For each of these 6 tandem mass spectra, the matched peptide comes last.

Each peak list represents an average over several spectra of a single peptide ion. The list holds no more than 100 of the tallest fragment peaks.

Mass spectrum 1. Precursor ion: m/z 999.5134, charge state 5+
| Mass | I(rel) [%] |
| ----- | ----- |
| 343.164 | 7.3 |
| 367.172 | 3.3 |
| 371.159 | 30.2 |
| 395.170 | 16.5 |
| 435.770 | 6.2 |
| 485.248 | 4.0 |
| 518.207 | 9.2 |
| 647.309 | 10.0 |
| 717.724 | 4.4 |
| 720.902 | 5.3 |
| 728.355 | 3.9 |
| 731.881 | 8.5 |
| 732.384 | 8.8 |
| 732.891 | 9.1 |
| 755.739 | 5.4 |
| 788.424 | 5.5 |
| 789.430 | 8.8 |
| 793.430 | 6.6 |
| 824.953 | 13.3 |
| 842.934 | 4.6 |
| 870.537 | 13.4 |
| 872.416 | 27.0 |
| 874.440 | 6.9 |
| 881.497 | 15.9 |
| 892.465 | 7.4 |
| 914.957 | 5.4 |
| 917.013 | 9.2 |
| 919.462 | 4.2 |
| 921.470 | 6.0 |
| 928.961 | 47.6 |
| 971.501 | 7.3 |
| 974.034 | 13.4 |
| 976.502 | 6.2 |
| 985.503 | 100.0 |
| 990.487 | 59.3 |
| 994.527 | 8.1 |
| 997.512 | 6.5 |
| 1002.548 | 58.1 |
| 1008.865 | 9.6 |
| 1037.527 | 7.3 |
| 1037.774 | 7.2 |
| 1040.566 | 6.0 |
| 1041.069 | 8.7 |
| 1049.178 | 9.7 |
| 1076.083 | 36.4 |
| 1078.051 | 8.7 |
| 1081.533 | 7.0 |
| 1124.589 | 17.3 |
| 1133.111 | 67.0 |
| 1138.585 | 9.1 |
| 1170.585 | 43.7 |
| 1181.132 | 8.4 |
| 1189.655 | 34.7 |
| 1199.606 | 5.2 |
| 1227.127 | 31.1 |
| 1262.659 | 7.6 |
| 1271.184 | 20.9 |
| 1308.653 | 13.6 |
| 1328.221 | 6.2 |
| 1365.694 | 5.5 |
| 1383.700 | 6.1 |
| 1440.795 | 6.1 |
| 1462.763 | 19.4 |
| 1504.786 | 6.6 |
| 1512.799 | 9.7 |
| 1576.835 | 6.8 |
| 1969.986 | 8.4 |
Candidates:
- ADHAPHVEIERLEMDIIPSGELYLNFGNALALHLNDDGIQLQRR, probability 90%
Theoretical neutral mass: 4992.5305 Da | Explained intensity: 73% | Bonds covered: 19 of 43 | Order not shown by the fragments: A1-A4, P5-V7, E8-D15, S19-E21, H33-D37, G38-R44
Ion assignments: 343.164 internal LND, 367.172 a4+, 371.159 internal PSGE, 395.170 b4+, 435.770 y7++, 647.309 internal PSGELY, 717.724 y19+++, 728.355 b7+, 732.891 y12++, 755.739 y20+++, 789.430 y13++, 793.430 y21+++, 824.953 y14++, 870.537 y7+, 872.416 b15++, 881.497 y15++, 917.013 y16++, 928.961 b16++, 974.034 y17++, 976.502 y26+++, 985.503 b17++, 997.512 b26+++, 1002.548 y18++, 1008.865 y27+++, 1076.083 y19++, 1124.589 y20-NH3++, 1133.111 y20++, 1170.585 b21++, 1181.132 y21-NH3++, 1189.655 y21++, 1227.127 b22++, 1262.659 y22-NH3++, 1271.184 y22++, 1308.653 b23++, 1512.799 y27++, 1969.986 b17+

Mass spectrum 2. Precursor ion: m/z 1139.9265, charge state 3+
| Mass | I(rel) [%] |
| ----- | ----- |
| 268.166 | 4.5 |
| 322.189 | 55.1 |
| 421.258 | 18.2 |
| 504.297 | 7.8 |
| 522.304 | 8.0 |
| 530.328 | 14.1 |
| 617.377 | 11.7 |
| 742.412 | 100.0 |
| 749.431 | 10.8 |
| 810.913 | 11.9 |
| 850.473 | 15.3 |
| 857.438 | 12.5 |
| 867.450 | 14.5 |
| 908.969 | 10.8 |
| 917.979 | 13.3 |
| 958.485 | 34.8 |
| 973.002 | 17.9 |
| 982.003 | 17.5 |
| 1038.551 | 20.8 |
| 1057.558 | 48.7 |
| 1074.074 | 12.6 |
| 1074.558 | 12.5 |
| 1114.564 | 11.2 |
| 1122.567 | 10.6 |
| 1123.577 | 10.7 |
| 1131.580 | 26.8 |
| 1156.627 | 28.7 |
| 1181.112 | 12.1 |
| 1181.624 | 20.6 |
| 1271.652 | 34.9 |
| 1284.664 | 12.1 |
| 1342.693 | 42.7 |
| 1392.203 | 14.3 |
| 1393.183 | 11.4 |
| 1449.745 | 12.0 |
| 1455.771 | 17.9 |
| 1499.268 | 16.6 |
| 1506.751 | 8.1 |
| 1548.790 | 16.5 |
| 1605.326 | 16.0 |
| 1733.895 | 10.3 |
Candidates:
- AHIVTLNTPSREDWLTQLADVVTDPDELLR, probability 99%
Theoretical neutral mass: 3416.7576 Da | Explained intensity: 94% | Bonds covered: 20 of 29 | Order not shown by the fragments: A1-H2, P9-R11, E12-W14, P25-D26, E27-R30
Ion assignments: 322.189 b3+, 421.258 b4+, 504.297 b5-H2O+, 522.304 b5+, 530.328 y4+, 617.377 b6-H2O+, 742.412 y6+, 749.431 b7+, 810.913 b14++, 850.473 b8+, 857.438 y7+, 867.450 b15++, 908.969 b16-H2O++, 917.979 b16++, 958.485 y8+, 973.002 b17-H2O++, 982.003 b17++, 1038.551 b18++, 1057.558 y9+, 1074.074 b19++, 1074.558 b19++ isotope, 1114.564 y19++, 1122.567 b20-H2O++, 1131.580 b20++, 1156.627 y10+, 1181.112 b21++, 1181.624 b21++ isotope, 1271.652 y11+, 1284.664 y22++, 1342.693 y12+, 1392.203 y24++, 1455.771 y13+, 1499.268 y26++, 1548.790 y27++, 1605.326 y28++, 1733.895 b15+

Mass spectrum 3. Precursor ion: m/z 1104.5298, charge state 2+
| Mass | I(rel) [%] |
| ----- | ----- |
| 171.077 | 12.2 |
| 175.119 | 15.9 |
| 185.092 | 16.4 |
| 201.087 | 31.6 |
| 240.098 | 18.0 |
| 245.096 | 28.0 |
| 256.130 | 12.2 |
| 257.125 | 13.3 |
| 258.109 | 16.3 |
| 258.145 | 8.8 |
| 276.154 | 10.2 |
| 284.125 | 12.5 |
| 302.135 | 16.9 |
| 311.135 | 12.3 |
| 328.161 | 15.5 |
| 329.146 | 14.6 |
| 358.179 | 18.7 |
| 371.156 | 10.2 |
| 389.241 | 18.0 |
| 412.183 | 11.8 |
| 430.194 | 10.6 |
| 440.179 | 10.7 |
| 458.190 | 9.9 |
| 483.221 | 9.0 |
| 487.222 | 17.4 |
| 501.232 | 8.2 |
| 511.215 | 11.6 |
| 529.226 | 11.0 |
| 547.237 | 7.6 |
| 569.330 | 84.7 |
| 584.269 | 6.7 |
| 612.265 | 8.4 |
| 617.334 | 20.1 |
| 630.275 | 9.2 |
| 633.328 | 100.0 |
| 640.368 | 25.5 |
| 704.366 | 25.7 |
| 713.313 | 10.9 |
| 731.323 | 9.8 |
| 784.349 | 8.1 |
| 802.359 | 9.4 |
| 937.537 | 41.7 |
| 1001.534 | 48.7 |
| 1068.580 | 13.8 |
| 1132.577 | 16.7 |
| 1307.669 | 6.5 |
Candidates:
- AETSSATTAQQMPSLAPM(ox)LEK, probability 90%
Theoretical neutral mass: 2207.0450 Da | Explained intensity: 74% | Bonds covered: 9 of 20 | Order not shown by the fragments: A1-E2, S4-A6, T7-Q11, P13-L15, P17-M18, E20-K21
Ion assignments: 185.092 internal PS, 201.087 b2+, 245.096 internal PM(ox), 257.125 internal QQ, 258.145 y2-H2O+, 276.154 y2+, 284.125 b3-H2O+, 302.135 b3+, 328.161 internal AQQ, 358.179 internal PM(ox)L, 371.156 b4-H2O+, 389.241 y3+, 458.190 b5-H2O+, 487.222 internal PM(ox)LE, 529.226 b6-H2O+, 547.237 b6+, 569.330 y5-CH4SO+, 630.275 b7-H2O+, 633.328 y5+, 640.368 y6-CH4SO+, 704.366 y6+, 731.323 b8-H2O+, 802.359 b9-H2O+, 937.537 y9-CH4SO+, 1001.534 y9+, 1068.580 y10-CH4SO+, 1132.577 y10+

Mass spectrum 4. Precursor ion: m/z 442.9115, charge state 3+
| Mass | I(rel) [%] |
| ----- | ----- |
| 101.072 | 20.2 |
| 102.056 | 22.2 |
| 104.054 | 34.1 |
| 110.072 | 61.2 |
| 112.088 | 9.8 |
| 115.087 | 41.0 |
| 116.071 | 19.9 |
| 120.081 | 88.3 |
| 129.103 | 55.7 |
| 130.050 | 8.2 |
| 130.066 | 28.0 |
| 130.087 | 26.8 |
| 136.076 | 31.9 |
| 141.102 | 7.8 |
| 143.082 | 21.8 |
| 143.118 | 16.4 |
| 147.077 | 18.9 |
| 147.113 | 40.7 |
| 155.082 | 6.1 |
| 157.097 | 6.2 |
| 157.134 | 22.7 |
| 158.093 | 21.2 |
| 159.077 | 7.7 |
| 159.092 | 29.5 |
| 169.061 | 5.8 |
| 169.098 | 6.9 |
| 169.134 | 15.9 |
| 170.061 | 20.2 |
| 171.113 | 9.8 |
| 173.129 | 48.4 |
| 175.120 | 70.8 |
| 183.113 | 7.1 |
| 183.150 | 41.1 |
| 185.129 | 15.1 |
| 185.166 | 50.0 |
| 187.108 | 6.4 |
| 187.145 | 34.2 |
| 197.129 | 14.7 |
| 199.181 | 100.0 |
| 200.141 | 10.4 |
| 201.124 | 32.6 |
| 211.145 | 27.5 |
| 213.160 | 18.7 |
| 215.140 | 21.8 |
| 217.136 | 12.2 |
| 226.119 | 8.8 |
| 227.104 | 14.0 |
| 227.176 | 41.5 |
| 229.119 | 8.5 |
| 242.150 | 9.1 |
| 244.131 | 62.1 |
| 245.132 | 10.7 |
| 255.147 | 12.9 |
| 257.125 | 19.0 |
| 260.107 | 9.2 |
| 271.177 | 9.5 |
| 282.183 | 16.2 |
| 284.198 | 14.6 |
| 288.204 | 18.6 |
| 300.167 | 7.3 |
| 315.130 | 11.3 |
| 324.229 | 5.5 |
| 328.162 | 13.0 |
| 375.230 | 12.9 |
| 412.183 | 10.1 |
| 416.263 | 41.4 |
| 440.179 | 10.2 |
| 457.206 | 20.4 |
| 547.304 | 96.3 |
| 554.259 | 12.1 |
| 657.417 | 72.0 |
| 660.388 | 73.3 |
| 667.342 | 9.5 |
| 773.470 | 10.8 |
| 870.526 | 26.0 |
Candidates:
- AANAEPLLMQIR, probability 99%
Theoretical neutral mass: 1325.7126 Da | Explained intensity: 33% | Bonds covered: 10 of 11 | Order not shown by the fragments: none
Ion assignments: 101.072 immonium Q, 102.056 immonium E, 104.054 immonium M, 112.088 immonium R-NH3, 115.087 a2+, 143.082 b2+, 158.093 y1-NH3+, 175.120 y1+, 257.125 b3+, 271.177 y2-NH3+, 288.204 y2+, 300.167 a4+, 315.130 internal NAE, 324.229 internal PLL, 328.162 b4+, 412.183 internal NAEP, 416.263 y3+, 440.179 b5-NH3+, 457.206 b5+, 547.304 y4+, 554.259 b6+, 660.388 y5+, 667.342 b7+, 773.470 y6+, 870.526 y7+

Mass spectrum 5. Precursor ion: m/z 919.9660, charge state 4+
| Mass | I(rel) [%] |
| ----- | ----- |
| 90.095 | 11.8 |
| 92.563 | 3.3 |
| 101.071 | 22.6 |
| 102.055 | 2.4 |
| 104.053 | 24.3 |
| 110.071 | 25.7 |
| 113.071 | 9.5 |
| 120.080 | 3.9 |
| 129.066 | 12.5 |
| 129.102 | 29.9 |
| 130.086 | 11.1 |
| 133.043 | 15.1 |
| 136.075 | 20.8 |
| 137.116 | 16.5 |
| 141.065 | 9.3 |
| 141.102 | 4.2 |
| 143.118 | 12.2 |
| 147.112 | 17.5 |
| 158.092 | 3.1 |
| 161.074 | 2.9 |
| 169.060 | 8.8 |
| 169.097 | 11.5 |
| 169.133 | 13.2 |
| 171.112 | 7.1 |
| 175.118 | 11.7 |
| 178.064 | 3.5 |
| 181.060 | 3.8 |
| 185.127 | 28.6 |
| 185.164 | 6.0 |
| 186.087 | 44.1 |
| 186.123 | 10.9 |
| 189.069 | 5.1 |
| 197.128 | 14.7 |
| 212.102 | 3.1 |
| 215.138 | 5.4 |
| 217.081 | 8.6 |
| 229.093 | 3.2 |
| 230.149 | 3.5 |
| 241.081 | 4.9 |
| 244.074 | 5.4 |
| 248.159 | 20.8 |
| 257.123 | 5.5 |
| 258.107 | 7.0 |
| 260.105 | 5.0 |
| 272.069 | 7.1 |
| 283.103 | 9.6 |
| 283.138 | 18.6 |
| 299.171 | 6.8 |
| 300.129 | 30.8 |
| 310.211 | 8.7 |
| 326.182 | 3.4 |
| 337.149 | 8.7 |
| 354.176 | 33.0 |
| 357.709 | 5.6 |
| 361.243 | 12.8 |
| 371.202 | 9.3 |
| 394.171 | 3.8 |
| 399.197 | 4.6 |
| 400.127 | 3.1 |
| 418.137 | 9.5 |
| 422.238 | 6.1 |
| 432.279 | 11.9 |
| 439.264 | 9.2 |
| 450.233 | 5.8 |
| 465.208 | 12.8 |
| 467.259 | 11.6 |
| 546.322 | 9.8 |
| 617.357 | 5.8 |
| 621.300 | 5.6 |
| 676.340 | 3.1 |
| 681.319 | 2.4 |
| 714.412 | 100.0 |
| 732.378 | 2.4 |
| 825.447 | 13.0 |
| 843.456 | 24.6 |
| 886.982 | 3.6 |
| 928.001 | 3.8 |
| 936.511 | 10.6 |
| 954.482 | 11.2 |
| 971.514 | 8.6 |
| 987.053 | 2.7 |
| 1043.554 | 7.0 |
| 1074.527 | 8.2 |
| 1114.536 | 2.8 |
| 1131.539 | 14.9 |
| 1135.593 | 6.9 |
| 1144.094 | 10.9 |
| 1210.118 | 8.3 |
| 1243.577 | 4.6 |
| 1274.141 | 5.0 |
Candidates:
- ANNVGELEKHKDKPVIVVDGSGMQC(cam)QEPANALTK, probability 99%
Theoretical neutral mass: 3675.8349 Da | Explained intensity: 75% | Bonds covered: 18 of 33 | Order not shown by the fragments: A1-N2, G5-K13, P14-I16, V18-D19, G20-G22, M23-Q24
Ion assignments: 101.071 immonium Q, 102.055 immonium E, 104.053 immonium M, 110.071 immonium H, 129.102 y1-H2O+, 130.086 y1-NH3+, 133.043 immonium C(cam), 141.102 internal PA-CO, 147.112 y1+, 158.092 a2+, 161.074 internal GM-CO, 169.060 b2-NH3+, 169.097 internal PA, 169.133 internal PV-CO, 185.127 internal AL, 186.087 b2+, 189.069 internal GM, 197.128 internal PV, 215.138 internal LT, 229.093 internal NN, 230.149 y2-H2O+, 248.159 y2+, 257.123 internal ANA, 258.107 internal QE, 260.105 internal MQ, 283.103 b3-NH3+, 283.138 internal PAN, 299.171 internal NAL, 300.129 b3+, 310.211 internal PVI, 354.176 internal PANA, 357.709 y7++, 361.243 y3+, 371.202 a4+, 399.197 b4+, 400.127 internal C(cam)QE-H2O, 418.137 internal C(cam)QE, 432.279 y4+, 467.259 internal PANAL, 546.322 y5+, 617.357 y6+, 621.300 y11-H2O++, 681.319 b7-NH3+, 714.412 y7+, 732.378 b13++, 825.447 y8-H2O+, 843.456 y8+, 886.982 b16++, 928.001 b17-NH3++, 936.511 b17++, 954.482 y9-NH3+, 971.514 y9+, 1043.554 b19++, 1131.539 y10+, 1135.593 b22-NH3++, 1144.094 b22++

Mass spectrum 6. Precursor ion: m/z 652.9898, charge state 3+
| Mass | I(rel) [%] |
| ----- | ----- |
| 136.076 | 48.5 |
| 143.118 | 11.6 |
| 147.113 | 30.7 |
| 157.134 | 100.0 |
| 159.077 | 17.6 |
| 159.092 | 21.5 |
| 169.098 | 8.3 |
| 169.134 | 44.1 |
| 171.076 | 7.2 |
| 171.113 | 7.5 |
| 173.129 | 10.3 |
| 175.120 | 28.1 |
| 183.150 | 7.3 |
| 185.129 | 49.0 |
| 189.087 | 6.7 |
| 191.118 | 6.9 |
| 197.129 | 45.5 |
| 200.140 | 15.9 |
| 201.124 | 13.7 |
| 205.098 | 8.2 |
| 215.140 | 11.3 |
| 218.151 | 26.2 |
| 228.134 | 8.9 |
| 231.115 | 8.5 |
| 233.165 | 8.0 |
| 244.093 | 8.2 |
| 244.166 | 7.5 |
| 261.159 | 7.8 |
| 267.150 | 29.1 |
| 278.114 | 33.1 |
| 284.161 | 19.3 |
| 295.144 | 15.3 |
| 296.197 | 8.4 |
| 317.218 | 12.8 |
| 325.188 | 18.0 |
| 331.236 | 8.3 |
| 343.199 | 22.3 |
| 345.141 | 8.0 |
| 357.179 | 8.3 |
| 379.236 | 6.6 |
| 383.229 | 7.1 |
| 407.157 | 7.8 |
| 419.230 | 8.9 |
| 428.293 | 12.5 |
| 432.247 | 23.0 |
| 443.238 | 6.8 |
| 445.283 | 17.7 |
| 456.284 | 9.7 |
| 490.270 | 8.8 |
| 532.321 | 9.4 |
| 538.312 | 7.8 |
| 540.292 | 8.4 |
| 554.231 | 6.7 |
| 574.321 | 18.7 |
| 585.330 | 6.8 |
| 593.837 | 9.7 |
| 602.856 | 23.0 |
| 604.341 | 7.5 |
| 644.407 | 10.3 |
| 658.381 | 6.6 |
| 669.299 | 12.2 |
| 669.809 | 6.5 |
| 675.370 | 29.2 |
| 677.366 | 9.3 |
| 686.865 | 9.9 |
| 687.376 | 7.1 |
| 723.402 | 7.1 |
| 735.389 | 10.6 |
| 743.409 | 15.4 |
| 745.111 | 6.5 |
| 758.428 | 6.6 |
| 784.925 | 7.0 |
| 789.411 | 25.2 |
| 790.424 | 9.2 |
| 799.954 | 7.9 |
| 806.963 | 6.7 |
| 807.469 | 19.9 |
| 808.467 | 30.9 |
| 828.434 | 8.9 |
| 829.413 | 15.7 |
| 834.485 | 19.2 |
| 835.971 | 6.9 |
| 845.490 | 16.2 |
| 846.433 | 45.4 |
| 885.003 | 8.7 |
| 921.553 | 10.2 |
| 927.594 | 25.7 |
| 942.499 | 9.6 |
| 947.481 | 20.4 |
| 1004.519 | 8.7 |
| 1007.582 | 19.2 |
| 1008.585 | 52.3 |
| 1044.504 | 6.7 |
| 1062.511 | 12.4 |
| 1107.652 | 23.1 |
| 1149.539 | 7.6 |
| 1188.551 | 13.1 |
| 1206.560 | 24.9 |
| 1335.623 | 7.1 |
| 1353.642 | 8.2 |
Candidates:
- AITGIFFGSDTGN(deam)TENIAK, probability 99%
Theoretical neutral mass: 1955.9476 Da | Explained intensity: 28% | Bonds covered: 9 of 18 | Order not shown by the fragments: A1-I2, T3-G4, F6-N13
Ion assignments: 147.113 y1+, 157.134 a2+, 185.129 b2+, 200.140 y2-H2O+, 201.124 y2-NH3+, 218.151 y2+, 325.188 b4-H2O+, 331.236 y3+, 343.199 b4+, 345.141 internal TEN, 357.179 internal ENI, 407.157 internal FGSD, 419.230 internal TGIF, 428.293 a5+, 445.283 y4+, 456.284 b5+, 574.321 y5+, 669.299 y13-NH3++, 669.809 y13-NH3++ isotope, 675.370 y6+, 829.413 y8-H2O+

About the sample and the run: Sample source (organism): Escherichia coli. Dissociation method: HCD.